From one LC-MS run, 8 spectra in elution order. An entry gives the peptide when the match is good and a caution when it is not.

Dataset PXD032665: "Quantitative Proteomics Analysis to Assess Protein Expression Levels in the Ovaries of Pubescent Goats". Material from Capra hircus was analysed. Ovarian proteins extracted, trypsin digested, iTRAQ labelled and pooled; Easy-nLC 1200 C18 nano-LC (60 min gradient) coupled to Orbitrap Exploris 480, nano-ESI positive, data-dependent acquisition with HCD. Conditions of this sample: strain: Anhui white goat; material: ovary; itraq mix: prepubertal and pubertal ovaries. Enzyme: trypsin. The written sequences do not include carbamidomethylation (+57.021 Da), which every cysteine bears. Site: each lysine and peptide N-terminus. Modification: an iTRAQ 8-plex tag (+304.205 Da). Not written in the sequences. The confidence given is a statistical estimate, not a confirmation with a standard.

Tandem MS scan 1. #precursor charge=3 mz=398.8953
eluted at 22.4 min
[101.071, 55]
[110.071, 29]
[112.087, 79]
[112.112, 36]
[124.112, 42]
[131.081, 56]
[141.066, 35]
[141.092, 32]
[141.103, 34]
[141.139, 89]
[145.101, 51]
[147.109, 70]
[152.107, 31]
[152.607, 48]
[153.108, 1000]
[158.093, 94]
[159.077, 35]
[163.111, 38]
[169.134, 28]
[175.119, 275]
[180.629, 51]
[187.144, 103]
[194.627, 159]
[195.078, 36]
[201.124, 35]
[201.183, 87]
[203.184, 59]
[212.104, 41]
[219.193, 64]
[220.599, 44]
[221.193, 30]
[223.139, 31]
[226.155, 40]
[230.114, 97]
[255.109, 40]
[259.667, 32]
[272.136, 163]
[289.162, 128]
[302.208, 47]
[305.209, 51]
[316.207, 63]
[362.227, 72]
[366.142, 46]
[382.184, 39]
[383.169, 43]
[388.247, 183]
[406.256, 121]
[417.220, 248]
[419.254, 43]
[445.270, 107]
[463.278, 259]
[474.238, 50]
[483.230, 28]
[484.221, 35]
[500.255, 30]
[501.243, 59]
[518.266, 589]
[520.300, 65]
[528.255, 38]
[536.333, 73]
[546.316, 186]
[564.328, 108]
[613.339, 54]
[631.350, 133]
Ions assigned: 175.12 -> y1, 289.16 -> y2, 417.22 -> y3, 518.27 -> y4, 631.35 -> y5, 406.26 -> b1, 463.28 -> b2, 564.33 -> b3, 158.09 -> y1-17, 272.14 -> y2-17, 500.26 -> y4-18, 501.24 -> y4-17, 613.34 -> y5-18, 445.27 -> b2-18, 546.32 -> b3-18, 536.33 -> a3, 131.08 -> internal GT-28, 141.07 -> internal GT-18, 159.08 -> internal GT, 212.10 -> internal TQ-18, 230.11 -> internal TQ, 101.07 -> Imm-Q, 112.09 -> Imm-R-17
Call: TGTLTQNR
Reliability: 0.99
Close rivals: none
Calculated mass: 1193.6671 Da; Error: -2.5 ppm; Share of listed intensity explained: 49%; Cleavages seen: 7 of 7

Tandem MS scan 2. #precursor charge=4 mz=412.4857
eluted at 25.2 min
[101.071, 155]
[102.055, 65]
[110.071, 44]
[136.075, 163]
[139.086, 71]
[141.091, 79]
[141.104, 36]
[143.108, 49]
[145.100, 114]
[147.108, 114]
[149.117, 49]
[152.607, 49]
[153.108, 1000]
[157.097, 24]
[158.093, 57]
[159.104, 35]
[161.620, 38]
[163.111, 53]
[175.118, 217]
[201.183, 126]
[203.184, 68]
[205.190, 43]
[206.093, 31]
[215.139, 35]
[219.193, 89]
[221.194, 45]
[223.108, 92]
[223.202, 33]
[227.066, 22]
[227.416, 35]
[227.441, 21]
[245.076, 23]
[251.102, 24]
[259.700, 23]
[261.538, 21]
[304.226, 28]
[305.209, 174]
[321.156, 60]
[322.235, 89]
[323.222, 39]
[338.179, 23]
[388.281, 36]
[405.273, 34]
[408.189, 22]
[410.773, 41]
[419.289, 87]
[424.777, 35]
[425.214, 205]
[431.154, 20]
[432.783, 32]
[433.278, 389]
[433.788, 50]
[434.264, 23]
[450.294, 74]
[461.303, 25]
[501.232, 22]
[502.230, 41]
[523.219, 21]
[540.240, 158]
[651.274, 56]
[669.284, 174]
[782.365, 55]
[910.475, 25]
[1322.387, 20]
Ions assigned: 175.12 -> y1, 338.18 -> y2, 425.21 -> y3, 540.24 -> y4, 669.28 -> y5, 782.37 -> y6, 158.09 -> y1-17, 321.16 -> y2-17, 408.19 -> y3-17, 523.22 -> y4-17, 651.27 -> y5-18, 424.78 -> b2-17^2+, 405.27 -> a1, 101.07 -> Imm-Q, 102.06 -> Imm-E, 136.08 -> Imm-Y
Call: QKLEDSYR
Reliability: 0.99
Close rivals: none
Calculated mass: 1645.9249 Da; Error: -6.8 ppm; Share of listed intensity explained: 29%; Cleavages seen: 6 of 7

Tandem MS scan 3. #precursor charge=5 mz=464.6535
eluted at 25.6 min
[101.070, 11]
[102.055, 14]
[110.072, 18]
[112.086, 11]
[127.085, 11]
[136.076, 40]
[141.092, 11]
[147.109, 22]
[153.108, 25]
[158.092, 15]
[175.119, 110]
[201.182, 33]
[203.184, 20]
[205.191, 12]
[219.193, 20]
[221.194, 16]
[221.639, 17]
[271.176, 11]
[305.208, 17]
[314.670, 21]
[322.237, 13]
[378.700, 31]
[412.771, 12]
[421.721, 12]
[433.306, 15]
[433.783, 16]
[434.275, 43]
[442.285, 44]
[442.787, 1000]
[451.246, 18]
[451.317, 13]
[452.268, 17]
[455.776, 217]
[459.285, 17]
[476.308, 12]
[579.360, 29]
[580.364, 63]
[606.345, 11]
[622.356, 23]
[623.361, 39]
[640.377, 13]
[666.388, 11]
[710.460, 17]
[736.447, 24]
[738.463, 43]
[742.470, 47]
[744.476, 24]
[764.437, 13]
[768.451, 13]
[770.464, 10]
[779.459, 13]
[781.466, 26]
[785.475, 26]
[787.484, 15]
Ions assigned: 451.32 -> y1, 580.36 -> y2, 221.64 -> b1^2+, 314.67 -> b3^2+, 378.70 -> b4^2+, 433.31 -> y1-18, 101.07 -> Imm-Q, 102.06 -> Imm-E, 110.07 -> Imm-H, 136.08 -> Imm-Y
Call: HADQYKEQMEK
Reliability: 0.90
Close rivals: none
Calculated mass: 2318.2457 Da; Error: -6.3 ppm; Share of listed intensity explained: 10%; Cleavages seen: 5 of 10

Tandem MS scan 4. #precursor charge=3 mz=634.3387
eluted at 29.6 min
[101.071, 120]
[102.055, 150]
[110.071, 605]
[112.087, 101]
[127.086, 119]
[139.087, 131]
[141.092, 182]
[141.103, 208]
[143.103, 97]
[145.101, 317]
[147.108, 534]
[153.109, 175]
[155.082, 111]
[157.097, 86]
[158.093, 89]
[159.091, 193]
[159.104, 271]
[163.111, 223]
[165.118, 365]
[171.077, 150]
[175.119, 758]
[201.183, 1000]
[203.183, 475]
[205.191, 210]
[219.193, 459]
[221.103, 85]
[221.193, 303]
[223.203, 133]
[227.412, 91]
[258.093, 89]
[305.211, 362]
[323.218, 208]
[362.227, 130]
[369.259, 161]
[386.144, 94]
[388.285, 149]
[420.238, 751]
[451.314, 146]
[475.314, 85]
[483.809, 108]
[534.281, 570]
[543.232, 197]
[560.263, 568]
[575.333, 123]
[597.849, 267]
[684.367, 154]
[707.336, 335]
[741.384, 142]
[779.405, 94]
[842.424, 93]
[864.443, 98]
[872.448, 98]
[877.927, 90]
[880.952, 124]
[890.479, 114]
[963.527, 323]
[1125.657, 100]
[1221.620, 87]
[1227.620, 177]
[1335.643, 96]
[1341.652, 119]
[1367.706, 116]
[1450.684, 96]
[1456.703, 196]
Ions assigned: 175.12 -> y1, 560.26 -> y4, 707.34 -> y5, 1367.71 -> y8, 684.37 -> y8^2+, 741.38 -> y9^2+, 420.24 -> b1, 534.28 -> b2, 597.85 -> b5^2+, 158.09 -> y1-17, 543.23 -> y4-17, 101.07 -> Imm-Q, 112.09 -> Imm-R-17, 305.21 -> intact tag
Call: DNPMKFPCQR
Reliability: 0.95
Close rivals: none
Calculated mass: 1899.9909 Da; Error: +1.8 ppm; Share of listed intensity explained: 31%; Cleavages seen: 5 of 9

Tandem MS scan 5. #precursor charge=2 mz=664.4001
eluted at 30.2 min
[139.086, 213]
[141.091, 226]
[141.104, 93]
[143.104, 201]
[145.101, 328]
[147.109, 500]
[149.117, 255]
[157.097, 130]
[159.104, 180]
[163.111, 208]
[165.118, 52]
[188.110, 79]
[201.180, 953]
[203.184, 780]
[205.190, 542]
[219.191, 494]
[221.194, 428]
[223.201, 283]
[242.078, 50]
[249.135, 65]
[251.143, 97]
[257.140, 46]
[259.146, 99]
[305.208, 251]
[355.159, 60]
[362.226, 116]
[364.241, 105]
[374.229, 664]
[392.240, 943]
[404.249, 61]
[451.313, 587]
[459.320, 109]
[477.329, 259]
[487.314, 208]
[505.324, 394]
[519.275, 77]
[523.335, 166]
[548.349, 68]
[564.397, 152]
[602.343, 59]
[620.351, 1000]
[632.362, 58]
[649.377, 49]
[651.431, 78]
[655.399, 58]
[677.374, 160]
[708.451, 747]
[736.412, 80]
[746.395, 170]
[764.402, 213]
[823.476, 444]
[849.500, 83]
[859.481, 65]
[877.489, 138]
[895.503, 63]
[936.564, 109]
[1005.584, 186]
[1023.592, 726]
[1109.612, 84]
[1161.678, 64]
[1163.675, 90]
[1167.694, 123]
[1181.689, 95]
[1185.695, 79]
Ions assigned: 451.31 -> y1, 564.40 -> y2, 651.43 -> y3, 708.45 -> y4, 823.48 -> y5, 936.56 -> y6, 392.24 -> b1, 505.32 -> b2, 620.35 -> b3, 677.37 -> b4, 764.40 -> b5, 877.49 -> b6, 487.31 -> b2-18, 602.34 -> b3-18, 746.40 -> b5-18, 859.48 -> b6-18, 364.24 -> a1, 477.33 -> a2, 649.38 -> a4, 736.41 -> a5, 655.40 -> prec-18^2+, 305.21 -> intact tag
Call: SLDGSLK
Reliability: 0.65
Close rivals: LSDGSLK (prob. 0.10)

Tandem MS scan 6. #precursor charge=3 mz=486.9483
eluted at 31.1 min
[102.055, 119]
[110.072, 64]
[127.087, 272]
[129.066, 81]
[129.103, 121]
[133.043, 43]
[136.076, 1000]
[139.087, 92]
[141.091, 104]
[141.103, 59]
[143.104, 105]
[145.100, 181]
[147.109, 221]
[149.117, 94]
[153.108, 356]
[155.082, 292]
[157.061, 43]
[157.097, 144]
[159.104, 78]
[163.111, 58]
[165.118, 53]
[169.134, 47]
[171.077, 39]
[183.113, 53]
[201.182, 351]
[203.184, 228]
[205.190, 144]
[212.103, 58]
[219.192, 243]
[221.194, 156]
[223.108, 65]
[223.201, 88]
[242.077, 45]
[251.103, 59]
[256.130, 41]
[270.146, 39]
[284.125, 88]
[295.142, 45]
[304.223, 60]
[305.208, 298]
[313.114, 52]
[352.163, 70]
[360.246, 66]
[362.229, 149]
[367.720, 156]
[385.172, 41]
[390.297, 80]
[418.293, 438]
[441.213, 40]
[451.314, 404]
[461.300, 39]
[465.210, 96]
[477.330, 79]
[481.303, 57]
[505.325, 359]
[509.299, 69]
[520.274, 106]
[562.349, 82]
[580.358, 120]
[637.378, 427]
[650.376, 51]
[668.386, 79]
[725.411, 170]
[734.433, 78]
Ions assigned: 451.31 -> y1, 580.36 -> y2, 637.38 -> y3, 734.43 -> y4, 367.72 -> y4^2+, 418.29 -> b1, 505.33 -> b2, 668.39 -> b3, 725.41 -> b4, 562.35 -> y2-18, 650.38 -> b3-18, 390.30 -> a1, 477.33 -> a2, 212.10 -> internal GPG, 284.13 -> internal PGE, 102.06 -> Imm-E, 136.08 -> Imm-Y, 305.21 -> intact tag
Call: LSYGPGEK
Reliability: 0.99
Close rivals: none
Calculated mass: 1457.8340 Da; Error: -7.4 ppm; Share of listed intensity explained: 45%; Cleavages seen: 7 of 7

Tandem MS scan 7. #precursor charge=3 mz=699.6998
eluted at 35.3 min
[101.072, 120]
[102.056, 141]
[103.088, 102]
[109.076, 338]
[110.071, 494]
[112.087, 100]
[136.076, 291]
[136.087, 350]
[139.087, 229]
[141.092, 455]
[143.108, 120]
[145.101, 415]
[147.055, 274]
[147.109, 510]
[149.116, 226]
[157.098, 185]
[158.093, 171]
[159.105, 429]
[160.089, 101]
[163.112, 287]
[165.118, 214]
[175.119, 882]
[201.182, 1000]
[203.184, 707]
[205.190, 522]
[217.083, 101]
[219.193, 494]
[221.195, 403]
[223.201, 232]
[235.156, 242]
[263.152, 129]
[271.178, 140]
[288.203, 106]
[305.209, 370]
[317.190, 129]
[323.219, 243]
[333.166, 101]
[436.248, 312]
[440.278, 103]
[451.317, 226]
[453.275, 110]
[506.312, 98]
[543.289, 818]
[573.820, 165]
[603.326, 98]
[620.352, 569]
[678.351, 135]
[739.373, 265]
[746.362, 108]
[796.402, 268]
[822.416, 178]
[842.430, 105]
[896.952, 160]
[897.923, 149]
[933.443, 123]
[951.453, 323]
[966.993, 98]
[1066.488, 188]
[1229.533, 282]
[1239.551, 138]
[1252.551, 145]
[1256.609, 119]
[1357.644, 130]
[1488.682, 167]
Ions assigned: 175.12 -> y1, 288.20 -> y2, 506.31 -> y4, 620.35 -> y5, 822.42 -> y7, 951.45 -> y8, 1066.49 -> y9, 1229.53 -> y10, 436.25 -> b1, 573.82 -> b4^2+, 739.37 -> b7^2+, 796.40 -> b8^2+, 158.09 -> y1-17, 271.18 -> y2-17, 603.33 -> y5-17, 933.44 -> y8-18, 896.95 -> b10-17^2+, 102.06 -> Imm-E, 112.09 -> Imm-R-17, 136.08 -> Imm-Y
Call: MKYDESDNAFIR
Reliability: 0.99
Close rivals: none
Calculated mass: 2096.0822 Da; Error: -2.2 ppm; Share of listed intensity explained: 29%; Cleavages seen: 9 of 11

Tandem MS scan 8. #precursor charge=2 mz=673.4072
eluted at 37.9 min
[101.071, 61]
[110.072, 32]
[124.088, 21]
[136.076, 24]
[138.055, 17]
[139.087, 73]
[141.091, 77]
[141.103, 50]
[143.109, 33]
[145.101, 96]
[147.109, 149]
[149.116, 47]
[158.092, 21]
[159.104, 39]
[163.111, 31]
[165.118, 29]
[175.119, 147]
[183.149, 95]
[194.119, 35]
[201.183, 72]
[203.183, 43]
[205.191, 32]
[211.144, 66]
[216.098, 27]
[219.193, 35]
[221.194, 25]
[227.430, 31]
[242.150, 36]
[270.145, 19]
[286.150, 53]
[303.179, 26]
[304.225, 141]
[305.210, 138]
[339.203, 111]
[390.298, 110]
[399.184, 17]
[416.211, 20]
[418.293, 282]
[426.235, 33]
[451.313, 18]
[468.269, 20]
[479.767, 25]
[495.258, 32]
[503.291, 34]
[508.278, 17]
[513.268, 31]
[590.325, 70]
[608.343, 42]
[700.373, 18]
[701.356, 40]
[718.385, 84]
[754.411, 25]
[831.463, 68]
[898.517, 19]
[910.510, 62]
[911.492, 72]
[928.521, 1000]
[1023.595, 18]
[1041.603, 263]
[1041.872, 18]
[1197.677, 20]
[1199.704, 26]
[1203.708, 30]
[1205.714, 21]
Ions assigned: 175.12 -> y1, 303.18 -> y2, 503.29 -> y4, 590.33 -> y5, 718.39 -> y6, 831.46 -> y7, 928.52 -> y8, 418.29 -> b1, 158.09 -> y1-17, 286.15 -> y2-17, 700.37 -> y6-18, 701.36 -> y6-17, 910.51 -> y8-18, 911.49 -> y8-17, 390.30 -> a1, 183.15 -> internal PI-28, 211.14 -> internal PI, 216.10 -> internal QS, 242.15 -> internal IQ, 339.20 -> internal PIQ, 416.21 -> internal IQSS, 426.24 -> internal PIQS, 513.27 -> internal PIQSS, 101.07 -> Imm-Q, 305.21 -> intact tag
Call: IPIQSSLQR
Reliability: 0.99
Close rivals: none
Calculated mass: 1344.8032 Da; Error: -2.5 ppm; Share of listed intensity explained: 61%; Cleavages seen: 7 of 8